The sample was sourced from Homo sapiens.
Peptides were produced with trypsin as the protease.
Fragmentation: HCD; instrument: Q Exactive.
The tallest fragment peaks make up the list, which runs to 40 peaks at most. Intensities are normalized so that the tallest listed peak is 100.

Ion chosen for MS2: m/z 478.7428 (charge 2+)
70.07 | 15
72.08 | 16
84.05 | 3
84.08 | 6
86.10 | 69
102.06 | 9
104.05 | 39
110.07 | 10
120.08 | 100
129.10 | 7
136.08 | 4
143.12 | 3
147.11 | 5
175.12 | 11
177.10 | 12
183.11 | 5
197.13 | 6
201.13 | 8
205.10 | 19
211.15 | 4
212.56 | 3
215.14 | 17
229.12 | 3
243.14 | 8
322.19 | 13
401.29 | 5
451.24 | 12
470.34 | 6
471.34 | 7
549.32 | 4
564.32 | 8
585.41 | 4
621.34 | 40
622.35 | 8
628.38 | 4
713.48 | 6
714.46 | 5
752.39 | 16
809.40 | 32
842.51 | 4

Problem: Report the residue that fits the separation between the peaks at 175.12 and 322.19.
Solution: The two peaks differ by 147.07; this matches phenylalanine (F), residue mass 147.07.

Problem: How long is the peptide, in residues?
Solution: 8 residues.

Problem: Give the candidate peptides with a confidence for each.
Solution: {"FGMGIEFR": "very high"}

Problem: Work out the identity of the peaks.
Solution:
  84.05 E-H2O immonium
  86.10 L/I immonium
  102.06 E immonium
  104.05 M immonium
  120.08 F immonium
  175.12 y1
  177.10 a2
  205.10 b2
  322.19 y2
  451.24 y3
  564.32 y4
  621.34 y5
  752.39 y6
  809.40 y7

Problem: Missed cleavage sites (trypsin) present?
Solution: No, none.

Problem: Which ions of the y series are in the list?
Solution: y1, y2, y3, y4, y5, y6 and y7.

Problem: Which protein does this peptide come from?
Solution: FACT complex subunit SPT16 (SUPT16H, Q9Y5B9), residues 350 to 357.